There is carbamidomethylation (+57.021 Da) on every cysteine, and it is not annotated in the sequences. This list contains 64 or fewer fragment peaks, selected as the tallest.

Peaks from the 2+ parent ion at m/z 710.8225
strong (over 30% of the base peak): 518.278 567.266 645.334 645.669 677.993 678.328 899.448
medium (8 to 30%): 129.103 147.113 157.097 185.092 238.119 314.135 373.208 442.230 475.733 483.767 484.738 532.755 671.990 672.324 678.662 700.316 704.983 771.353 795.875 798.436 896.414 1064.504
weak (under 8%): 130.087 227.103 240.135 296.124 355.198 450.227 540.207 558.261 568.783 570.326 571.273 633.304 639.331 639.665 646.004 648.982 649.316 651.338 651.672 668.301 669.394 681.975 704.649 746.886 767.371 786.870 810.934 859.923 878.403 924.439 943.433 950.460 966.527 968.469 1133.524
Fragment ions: 129.103 = y1-H2O; 130.087 = y1-NH3; 147.113 = y1; 355.198 = y3-H2O; 373.208 = y3; 442.230 = y4-H3PO4; 475.733 = b10-H3PO4++; 540.207 = y4; 950.460 = b10-H3PO4
Ranking:
1. KSPPAEEAAS[+79.9663]PEK - 0.65
Precursor neutral mass: 1419.630 Da

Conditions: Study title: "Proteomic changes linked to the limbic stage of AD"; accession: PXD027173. Sample species: Homo sapiens. Sample conditions: material: brain tissue, entorhinal cortex; clinical group: Alzheimer's disease (Braak stage III-IV); extract: Fe(III)-IMAC phosphopeptide enrichment. Cleaved with trypsin. Instrument used: Q Exactive HF. Fragmentation used: HCD.